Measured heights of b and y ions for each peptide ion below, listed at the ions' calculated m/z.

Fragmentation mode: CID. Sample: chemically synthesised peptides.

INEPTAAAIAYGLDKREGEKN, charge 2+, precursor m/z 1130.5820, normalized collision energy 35
1064.555/100% <b20²⁺>
860.458/54% <y7>
952.510/43% <b10>
1379.691/28% <y12>
1400.706/19% <b14>
1308.654/13% <y11>
1074.040/12% <y20²⁺>
1563.812/11% <y14>
1145.591/10% <y10>
1017.019/9% <y19²⁺>
1492.775/9% <y13>
768.389/8% <b8>
881.473/8% <b9>
1000.508/8% <b19²⁺>
1115.573/7% <b11>
975.485/6% <y8>
1634.850/6% <y15>
732.363/5% <y6>
697.352/4% <b7>
935.987/4% <b18²⁺>
1285.679/4% <b13>
842.954/3% <b16²⁺>
853.447/3% <y16²⁺>
907.476/3% <b17²⁺>
1528.801/3% <b15>
1684.902/3% <b16>
1813.944/3% <b17>
817.928/2% <y15²⁺>
1088.569/2% <y9>
1172.595/2% <b12>
1903.987/2% <y18>
576.262/1% <y5>
626.314/1% <b6>
1705.887/1% <y16>

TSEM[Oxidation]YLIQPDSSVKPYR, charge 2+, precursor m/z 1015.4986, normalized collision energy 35
1048.542/100% <y9>
1176.601/51% <y10>
836.462/40% <y7>
1289.685/26% <y11>
435.235/21% <y3>
854.396/13% <b7>
982.455/11% <b8>
563.330/9% <y4>
741.312/9% <b6>
964.975/9% <y16²⁺>
1402.769/9% <y12>
749.430/4% <y6>
921.459/4% <y15²⁺>
951.489/4% <y8>
856.937/2% <y14²⁺>
1565.832/2% <y13>
1595.762/2% <b14>

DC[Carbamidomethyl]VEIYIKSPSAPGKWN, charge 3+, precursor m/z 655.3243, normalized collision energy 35
795.420/100% <y14²⁺>
844.954/94% <y15²⁺>
601.309/62% <y5>
730.858/49% <b13²⁺>
674.356/45% <y12²⁺>
617.260/41% <b5>
536.283/37% <y10²⁺>
428.719/25% <y8²⁺>
646.813/25% <b11²⁺>
893.407/25% <b7>
592.825/23% <y11²⁺>
682.332/23% <b12²⁺>
780.323/19% <b6>
504.176/18% <b4>
472.235/17% <y9²⁺>
916.456/17% <b16²⁺>
301.158/15% <y5²⁺>
1108.534/14% <b9>
276.065/13% <b2>
856.431/12% <y8>
759.378/11% <y7>
375.133/9% <b3>
672.346/9% <y6>
943.463/9% <y9>
603.297/7% <b10²⁺>
554.771/6% <b9²⁺>
823.416/5% <b15²⁺>
1021.502/5% <b8>
1363.656/4% <b12>
511.255/3% <b8²⁺>
924.969/3% <y16²⁺>
319.140/2% <y2>
336.677/2% <y6²⁺>
447.235/1% <y3>

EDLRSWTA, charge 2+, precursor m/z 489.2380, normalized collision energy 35
444.714/100% <b7²⁺>
377.182/41% <y3>
191.103/35% <y2>
787.373/18% <b6>
464.214/7% <y4>
514.262/7% <b4>
620.315/7% <y5>
733.399/6% <y6>
245.077/4% <b2>
888.421/4% <b7>
358.161/3% <b3>
394.190/3% <b6²⁺>
601.294/3% <b5>

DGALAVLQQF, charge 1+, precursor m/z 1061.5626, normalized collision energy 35
896.484/100% <b9>
640.366/55% <b7>
768.425/51% <b8>
527.282/47% <b6>
428.214/19% <b5>
535.287/16% <y4>
634.356/9% <y5>
705.393/7% <y6>
422.203/6% <y3>
818.477/6% <y7>
946.536/3% <y9>
357.177/2% <b4>
889.514/2% <y8>

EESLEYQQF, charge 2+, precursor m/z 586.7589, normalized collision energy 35
422.203/100% <y3>
1007.432/82% <b8>
751.314/71% <b6>
294.145/41% <y2>
879.373/41% <b7>
346.124/33% <b3>
714.309/18% <y5>
459.209/12% <b4>
259.092/6% <b2>
827.393/6% <y6>
166.086/4% <y1>
1043.468/4% <y8>
914.425/2% <y7>

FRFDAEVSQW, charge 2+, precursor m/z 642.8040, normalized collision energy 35
865.420/100% <b7>
1080.511/81% <b9>
420.188/39% <y3>
540.759/39% <b9²⁺>
766.352/30% <b6>
952.452/25% <b8>
205.097/23% <y1>
519.256/22% <y4>
333.156/13% <y2>
476.730/11% <b8²⁺>
433.214/10% <b7²⁺>
981.431/9% <y8>
304.177/7% <b2>
566.272/7% <b4>
637.309/6% <b5>
451.245/2% <b3>
719.336/2% <y6>
834.363/2% <y7>

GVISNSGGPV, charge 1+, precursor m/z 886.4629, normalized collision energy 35
617.289/100% <y7>
672.331/71% <b8>
730.373/68% <y8>
615.310/39% <b7>
769.384/39% <b9>
530.257/29% <y6>
558.288/27% <b6>
416.214/19% <y5>
471.256/10% <b5>
329.182/6% <y4>
829.441/6% <y9>
272.160/3% <y3>
357.213/2% <b4>

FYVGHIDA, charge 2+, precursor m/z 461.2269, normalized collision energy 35
611.315/100% <y6>
311.139/46% <b2>
512.246/21% <y5>
416.703/18% <b7²⁺>
410.207/8% <b3>
774.378/6% <y7>
455.225/4% <y4>
717.372/4% <b6>
832.399/4% <b7>
387.693/3% <y7²⁺>
205.082/2% <y2>
604.288/2% <b5>
318.166/1% <y3>